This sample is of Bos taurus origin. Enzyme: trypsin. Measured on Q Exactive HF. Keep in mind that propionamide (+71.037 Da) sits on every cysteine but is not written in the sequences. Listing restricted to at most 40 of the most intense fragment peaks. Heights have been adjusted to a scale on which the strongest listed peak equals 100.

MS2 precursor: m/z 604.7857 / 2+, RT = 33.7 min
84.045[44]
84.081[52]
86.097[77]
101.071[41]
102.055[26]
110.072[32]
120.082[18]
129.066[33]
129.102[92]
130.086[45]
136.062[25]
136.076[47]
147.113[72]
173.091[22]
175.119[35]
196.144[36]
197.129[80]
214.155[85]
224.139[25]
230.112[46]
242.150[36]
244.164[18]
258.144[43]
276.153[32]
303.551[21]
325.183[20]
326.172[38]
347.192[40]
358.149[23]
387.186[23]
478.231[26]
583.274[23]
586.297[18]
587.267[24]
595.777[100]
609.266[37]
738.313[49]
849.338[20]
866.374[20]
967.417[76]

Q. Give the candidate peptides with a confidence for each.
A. QLTQEMMAEK, 0.99

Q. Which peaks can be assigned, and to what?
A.
* 84.045 = imm. E-H2O
* 84.081 = imm. K-NH3
* 86.097 = imm. L/I
* 101.071 = a1
* 102.055 = imm. E
* 129.102 = y1-H2O
* 130.086 = y1-NH3
* 147.113 = y1
* 214.155 = a2
* 224.139 = b2-H2O
* 230.112 = internal-TQ
* 242.150 = b2
* 258.144 = y2-H2O
* 276.153 = y2
* 325.183 = b3-H2O
* 326.172 = b3-NH3
* 347.192 = y3
* 478.231 = y4
* 583.274 = b5-NH3
* 595.777 = parent-H2O²⁺
* 609.266 = y5
* 738.313 = y6
* 849.338 = y7-NH3
* 866.374 = y7
* 967.417 = y8

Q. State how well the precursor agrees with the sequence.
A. Using the theoretical m/z of 604.7861, one obtains an error of -0.7 ppm.